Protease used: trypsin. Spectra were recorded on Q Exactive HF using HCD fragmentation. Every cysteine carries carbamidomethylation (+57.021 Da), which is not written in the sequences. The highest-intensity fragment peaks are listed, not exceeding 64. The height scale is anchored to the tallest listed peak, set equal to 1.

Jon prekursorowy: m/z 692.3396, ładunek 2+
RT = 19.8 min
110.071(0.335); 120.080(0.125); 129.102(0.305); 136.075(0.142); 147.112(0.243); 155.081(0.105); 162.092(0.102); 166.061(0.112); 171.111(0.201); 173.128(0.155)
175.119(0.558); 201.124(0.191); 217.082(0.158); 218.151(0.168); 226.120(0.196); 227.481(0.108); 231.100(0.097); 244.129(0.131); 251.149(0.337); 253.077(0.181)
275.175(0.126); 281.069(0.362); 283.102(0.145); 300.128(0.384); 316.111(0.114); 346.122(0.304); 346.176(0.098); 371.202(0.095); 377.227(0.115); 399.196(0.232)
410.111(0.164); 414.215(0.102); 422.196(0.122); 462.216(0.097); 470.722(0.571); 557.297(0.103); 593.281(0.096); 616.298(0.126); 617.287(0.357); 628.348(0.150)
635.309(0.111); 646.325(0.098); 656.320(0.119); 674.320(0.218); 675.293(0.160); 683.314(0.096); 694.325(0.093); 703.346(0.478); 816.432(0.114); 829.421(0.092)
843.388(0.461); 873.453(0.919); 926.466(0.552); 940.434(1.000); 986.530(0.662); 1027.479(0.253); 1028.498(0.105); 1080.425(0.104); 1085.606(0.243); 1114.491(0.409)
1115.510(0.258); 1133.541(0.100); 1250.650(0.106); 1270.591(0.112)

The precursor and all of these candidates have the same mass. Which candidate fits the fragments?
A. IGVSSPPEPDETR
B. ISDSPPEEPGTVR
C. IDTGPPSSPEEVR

A: IGVSSPPEPDETR.

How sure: 0.99
Identified fragments:
171.111,b2+
175.119,y1+
226.120,GVS-H2O internal
244.129,GVS internal
346.122,DET internal
422.196,y7++
462.216,y8-NH3++
470.722,y8++
617.287,y5+
843.388,y7+
940.434,y8+
1027.479,y9+
1114.491,y10+
1270.591,y12+